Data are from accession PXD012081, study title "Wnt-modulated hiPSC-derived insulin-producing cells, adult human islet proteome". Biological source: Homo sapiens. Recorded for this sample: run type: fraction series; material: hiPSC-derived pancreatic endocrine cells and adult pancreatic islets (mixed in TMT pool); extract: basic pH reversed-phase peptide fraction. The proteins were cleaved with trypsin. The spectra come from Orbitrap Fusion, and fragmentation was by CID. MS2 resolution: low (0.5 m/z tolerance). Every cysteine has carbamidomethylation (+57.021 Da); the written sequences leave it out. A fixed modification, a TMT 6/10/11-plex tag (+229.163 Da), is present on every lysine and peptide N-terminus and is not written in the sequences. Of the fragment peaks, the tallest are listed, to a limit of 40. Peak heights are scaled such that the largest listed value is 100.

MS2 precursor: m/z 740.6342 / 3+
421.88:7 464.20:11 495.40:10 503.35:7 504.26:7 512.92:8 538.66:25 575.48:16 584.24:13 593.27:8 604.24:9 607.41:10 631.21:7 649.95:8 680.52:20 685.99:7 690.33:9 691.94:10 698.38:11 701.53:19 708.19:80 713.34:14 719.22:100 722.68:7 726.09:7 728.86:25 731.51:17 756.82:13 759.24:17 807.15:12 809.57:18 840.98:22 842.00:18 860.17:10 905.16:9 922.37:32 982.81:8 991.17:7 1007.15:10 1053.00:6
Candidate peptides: {"ASQDQTM[Oxidation]CMDVDECER": 0.98}
Calculated monoisotopic mass: 2218.8802 Da
Precursor mass error: +0.3 ppm
Source protein: Fibrillin-2 (FBN2, P35556)
Protein positions: 1925-1940
Annotation: {"464.20": "y3", "584.24": "b8++", "593.27": "y4", "607.41": "y9++", "631.21": "b4", "649.95": "b9++", "680.52": "y10++", "698.38": "b10-H2O++", "708.19": "y5", "731.51": "y11++", "756.82": "b11++", "759.24": "b5", "807.15": "y6", "860.17": "b6", "905.16": "y7-NH3", "922.37": "y7", "1007.15": "b7"}